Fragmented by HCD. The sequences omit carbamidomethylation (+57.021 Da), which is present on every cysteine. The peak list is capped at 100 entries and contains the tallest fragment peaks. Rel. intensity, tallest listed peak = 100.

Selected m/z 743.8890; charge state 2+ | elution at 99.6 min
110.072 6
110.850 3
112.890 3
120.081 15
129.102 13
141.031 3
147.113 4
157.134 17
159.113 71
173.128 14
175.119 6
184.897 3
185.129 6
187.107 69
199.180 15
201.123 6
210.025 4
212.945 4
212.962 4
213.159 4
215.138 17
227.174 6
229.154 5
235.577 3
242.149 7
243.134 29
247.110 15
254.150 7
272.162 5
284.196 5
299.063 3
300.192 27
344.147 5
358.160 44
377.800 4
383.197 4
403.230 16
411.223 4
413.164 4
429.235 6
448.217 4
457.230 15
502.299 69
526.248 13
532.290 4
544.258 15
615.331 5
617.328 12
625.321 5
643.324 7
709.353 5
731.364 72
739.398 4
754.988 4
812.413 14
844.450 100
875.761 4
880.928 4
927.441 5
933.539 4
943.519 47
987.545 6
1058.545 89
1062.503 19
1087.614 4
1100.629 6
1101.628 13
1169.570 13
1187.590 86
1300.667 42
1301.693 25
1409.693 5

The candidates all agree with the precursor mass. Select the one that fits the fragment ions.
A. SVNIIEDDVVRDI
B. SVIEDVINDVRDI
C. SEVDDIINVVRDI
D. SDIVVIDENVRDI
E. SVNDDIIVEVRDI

Which one? B, SVIEDVINDVRDI.

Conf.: 0.99
Assigned peaks:
- 159.113: a2
- 187.107: b2
- 213.159: internal VI
- 215.138: internal IE-CO
- 243.134: internal IE
- 300.192: b3
- 344.147: internal EDV
- 358.160: internal IED
- 403.230: y3
- 411.223: b4-H2O
- 429.235: b4
- 457.230: internal VIED
- 502.299: y4
- 526.248: b5-H2O
- 544.258: b5
- 615.331: a6
- 617.328: y5
- 625.321: b6-H2O
- 643.324: b6
- 731.364: y6
- 844.450: y7
- 943.519: y8
- 1058.545: y9
- 1169.570: y10-H2O
- 1187.590: y10
- 1300.667: y11